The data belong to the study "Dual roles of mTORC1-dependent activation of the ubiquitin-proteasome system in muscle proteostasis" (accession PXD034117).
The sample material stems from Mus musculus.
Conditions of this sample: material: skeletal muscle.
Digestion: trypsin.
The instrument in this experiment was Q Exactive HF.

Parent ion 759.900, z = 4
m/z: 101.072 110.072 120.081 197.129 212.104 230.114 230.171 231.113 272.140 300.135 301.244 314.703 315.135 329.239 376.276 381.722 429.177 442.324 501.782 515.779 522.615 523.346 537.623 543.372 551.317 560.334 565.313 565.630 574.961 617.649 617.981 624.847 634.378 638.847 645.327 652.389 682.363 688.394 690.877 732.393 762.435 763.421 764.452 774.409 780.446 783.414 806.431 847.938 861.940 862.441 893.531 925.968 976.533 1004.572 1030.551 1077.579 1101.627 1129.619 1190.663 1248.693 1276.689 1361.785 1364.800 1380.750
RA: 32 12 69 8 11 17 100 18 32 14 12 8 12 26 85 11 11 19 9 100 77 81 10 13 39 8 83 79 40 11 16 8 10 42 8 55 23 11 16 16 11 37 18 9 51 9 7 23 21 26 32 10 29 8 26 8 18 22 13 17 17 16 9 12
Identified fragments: 101.072 = immonium Q; 120.081 = immonium F; 212.104 = int QT-H2O; 230.114 = int QT; 230.171 = tag ion; 314.703 = b3^2; 376.276 = y1; 381.722 = y4-H2O^2; 515.779 = b8^2; 523.346 = y2; 565.313 = b9^2; 634.378 = y3-H2O; 638.847 = b10^2; 652.389 = y3; 682.363 = b11^2; 762.435 = y4-H2O; 763.421 = y4-NH3; 780.446 = y4; 893.531 = y5; 1004.572 = y6-NH3; 1030.551 = b8; 1101.627 = a9; 1129.619 = b9; 1248.693 = a10; 1276.689 = b10
Putative peptide: (tmt)-RIEGGSSNVFSM(ox)FEQTQIQEFK(tmt)
Match probability: 0.90
Mods: a TMT 6/10/11-plex tag on the N-terminus, oxidation on M12 and a TMT 6/10/11-plex tag on K22; Chemical formula: C128[13C]8H212N32[15N]2O42S; Monoisotopic mass: 3035.5428 Da; Explained intensity: 57%